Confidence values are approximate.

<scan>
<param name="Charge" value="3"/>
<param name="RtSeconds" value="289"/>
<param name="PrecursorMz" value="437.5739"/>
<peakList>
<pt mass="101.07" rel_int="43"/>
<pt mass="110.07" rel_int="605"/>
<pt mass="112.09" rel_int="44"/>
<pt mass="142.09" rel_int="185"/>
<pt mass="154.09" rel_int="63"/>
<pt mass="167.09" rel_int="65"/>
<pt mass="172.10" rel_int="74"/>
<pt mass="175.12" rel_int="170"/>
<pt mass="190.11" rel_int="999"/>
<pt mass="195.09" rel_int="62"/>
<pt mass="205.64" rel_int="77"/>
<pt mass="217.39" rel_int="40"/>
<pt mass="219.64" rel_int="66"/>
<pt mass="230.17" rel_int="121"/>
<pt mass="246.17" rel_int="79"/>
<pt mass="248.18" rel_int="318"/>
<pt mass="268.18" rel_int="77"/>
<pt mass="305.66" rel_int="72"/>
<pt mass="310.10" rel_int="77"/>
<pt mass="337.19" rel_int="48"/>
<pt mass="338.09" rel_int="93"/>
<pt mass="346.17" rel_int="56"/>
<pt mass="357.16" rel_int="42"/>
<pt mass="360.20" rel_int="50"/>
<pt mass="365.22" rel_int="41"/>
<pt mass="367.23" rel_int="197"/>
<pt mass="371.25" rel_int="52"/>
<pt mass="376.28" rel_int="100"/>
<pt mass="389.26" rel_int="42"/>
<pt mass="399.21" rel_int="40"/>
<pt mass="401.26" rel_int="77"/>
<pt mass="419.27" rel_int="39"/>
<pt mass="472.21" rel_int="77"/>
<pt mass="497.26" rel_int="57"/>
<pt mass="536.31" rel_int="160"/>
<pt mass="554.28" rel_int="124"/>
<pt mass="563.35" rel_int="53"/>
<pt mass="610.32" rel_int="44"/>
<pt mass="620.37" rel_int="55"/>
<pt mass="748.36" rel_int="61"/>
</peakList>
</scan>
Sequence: (tmt)-HPVGHGHGQR
ID confidence: 99%
Competing matches: -
Elemental formula: C53[13C]4H88N21[15N]O14; Precursor error: +3.3 ppm; Measured neutral mass: 1309.700 Da
Ions assigned:
- immonium Q, 101.07
- immonium H, 110.07
- immonium R-NH3, 112.09
- y1, 175.12
- whole tag, 230.17
- y6++, 346.17
- y3, 360.20
- b1, 367.23
- y4, 497.26
- y5, 554.28
- b3, 563.35
- b4, 620.37
- y7, 748.36

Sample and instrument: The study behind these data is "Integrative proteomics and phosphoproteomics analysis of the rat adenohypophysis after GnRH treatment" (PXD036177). The specimen is from Rattus norvegicus. Experimental condition: material: adenohypophysis; multiplexed conditions: negative control and GnRH (gonadorelin) treated. Cleaved with trypsin. Fragmentation: HCD; instrument: Q Exactive HF.